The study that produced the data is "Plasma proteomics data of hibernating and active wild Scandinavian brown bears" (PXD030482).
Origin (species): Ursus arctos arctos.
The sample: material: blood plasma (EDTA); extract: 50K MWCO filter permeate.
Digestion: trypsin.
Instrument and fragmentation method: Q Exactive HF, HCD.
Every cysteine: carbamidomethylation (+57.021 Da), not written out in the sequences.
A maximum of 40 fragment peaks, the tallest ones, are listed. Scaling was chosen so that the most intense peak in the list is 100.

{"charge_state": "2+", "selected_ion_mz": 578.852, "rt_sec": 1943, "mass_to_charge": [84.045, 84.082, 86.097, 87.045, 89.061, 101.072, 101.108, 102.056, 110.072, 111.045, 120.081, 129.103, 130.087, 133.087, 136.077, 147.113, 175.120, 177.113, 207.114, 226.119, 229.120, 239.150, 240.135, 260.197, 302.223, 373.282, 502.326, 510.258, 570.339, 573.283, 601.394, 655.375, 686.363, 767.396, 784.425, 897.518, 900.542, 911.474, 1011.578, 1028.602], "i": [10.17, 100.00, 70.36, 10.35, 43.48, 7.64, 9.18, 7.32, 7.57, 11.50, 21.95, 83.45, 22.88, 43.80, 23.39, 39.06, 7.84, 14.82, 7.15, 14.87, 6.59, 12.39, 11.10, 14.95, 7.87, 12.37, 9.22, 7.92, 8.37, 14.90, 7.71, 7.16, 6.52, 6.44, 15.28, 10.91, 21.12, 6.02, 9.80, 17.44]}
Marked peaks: 147.113 [y1] | 260.197 [y2] | 373.282 [y3] | 502.326 [y4] | 601.394 [y5] | 900.542 [y8] | 1028.602 [y9] | 655.375 [b6] | 784.425 [b7] | 129.103 [y1-H2O] | 130.087 [y1-NH3] | 1011.578 [y9-NH3] | 239.150 [b2-H2O] | 240.135 [b2-NH3] | 767.396 [b7-NH3] | 101.108 [a1] | 570.339 [prec-NH3^2] | 84.045 [Imm-E-H2O] | 84.082 [Imm-K-NH3] | 86.097 [Imm-L/I] | 101.072 [Imm-Q] | 102.056 [Imm-E]
ID: KQS(fo)ALVELLK
Confidence: 85%
Not ruled out: -
Modifications: formylation on S3 | Explained intensity: 65% | Neutral mass: 1155.689 Da | Residues the ladder does not order: S3-L5